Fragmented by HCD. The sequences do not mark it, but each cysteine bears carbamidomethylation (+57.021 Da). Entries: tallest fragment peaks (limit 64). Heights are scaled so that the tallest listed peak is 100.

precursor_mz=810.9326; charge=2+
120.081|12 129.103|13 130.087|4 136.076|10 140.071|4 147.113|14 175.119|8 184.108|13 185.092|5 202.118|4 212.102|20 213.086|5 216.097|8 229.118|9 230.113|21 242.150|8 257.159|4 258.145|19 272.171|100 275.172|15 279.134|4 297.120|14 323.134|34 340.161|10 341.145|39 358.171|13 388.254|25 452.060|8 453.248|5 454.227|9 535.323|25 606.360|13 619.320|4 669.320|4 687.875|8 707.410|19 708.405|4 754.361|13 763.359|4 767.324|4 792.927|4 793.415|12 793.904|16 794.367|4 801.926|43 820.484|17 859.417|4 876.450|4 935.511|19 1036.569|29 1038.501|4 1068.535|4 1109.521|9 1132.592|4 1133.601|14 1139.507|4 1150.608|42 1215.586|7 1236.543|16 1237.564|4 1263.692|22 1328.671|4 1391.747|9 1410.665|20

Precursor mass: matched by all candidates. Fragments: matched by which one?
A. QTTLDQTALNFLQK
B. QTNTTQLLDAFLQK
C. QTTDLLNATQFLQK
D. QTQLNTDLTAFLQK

Candidate D, QTQLNTDLTAFLQK. Ion matches (b and y): 7 for A, 7 for B, 6 for C and 14 for D.

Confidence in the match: 0.99
Fragment matches:
- immonium F, 120.081
- y1-H2O, 129.103
- y1-NH3, 130.087
- y1, 147.113
- a2, 202.118
- b2-H2O, 212.102
- b2-NH3, 213.086
- internal-NT, 216.097
- internal-DL, 229.118
- b2, 230.113
- internal-QL, 242.150
- y2-H2O, 257.159
- y2-NH3, 258.145
- y2, 275.172
- b3-H2O, 340.161
- b3-NH3, 341.145
- b3, 358.171
- y3, 388.254
- b4-H2O, 453.248
- b4-NH3, 454.227
- y4, 535.323
- y5, 606.360
- b6-NH3, 669.320
- y6, 707.410
- prec-H2O++, 801.926
- y7, 820.484
- y8, 935.511
- y9, 1036.569
- b10-H2O, 1068.535
- y10-H2O, 1132.592
- y10, 1150.608
- b11-H2O, 1215.586
- y11, 1263.692
- b12-H2O, 1328.671
- y12, 1391.747